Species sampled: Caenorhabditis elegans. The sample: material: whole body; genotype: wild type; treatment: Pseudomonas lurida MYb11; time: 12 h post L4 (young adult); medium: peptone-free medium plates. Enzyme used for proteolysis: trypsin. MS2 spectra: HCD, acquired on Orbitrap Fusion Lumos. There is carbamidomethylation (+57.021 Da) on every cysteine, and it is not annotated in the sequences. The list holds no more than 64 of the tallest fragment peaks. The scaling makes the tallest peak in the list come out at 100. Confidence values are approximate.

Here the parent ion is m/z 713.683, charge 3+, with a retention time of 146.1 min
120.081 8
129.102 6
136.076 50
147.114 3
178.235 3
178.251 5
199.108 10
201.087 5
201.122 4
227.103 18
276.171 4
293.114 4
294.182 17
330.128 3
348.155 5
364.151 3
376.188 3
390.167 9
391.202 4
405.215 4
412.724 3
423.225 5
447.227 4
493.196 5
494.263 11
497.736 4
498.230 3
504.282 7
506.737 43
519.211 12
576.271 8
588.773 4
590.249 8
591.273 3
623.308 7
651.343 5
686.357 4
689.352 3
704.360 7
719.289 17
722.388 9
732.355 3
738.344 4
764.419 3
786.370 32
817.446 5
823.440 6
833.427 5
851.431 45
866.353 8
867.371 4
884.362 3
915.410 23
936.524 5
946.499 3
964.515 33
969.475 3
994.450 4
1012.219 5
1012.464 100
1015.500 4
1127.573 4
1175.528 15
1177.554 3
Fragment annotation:
  120.081 F immonium
  129.102 y1-H2O
  136.076 Y immonium
  147.114 y1
  199.108 int(PE-CO)
  201.087 int(AE)
  227.103 int(PE)
  276.171 b2
  293.114 int(EY)
  294.182 y2
  330.128 int(EAE)
  348.155 int(FAE)
  364.151 int(YEA)
  376.188 int(DIF)
  390.167 int(YPE)
  391.202 b3
  405.215 y3-H2O
  423.225 y3
  447.227 int(DIFA)
  493.196 int(EYEA)
  494.263 y4
  497.736 y8-H2O++
  504.282 b4
  506.737 y8++
  519.211 int(PEYE)
  590.249 int(PEYEA)
  623.308 y5
  719.289 int(PEYEAE)
  722.388 b6
  786.370 y6
  823.440 a7
  833.427 b7-H2O
  851.431 b7
  915.410 y7
  936.524 a8
  946.499 b8-H2O
  964.515 b8
  994.450 y8-H2O
  1012.464 y8
  1127.573 b9
  1175.528 y9
Possible identities:
* FKDIFAEIYPEYEAEFK (99%)
PTMs: none; Elemental formula: C104H143N19O30; Monoisotopic mass: 2138.0248 Da; Explained intensity: 85%; Cleavages seen: 14 of 16; Measured neutral mass: 2138.027 Da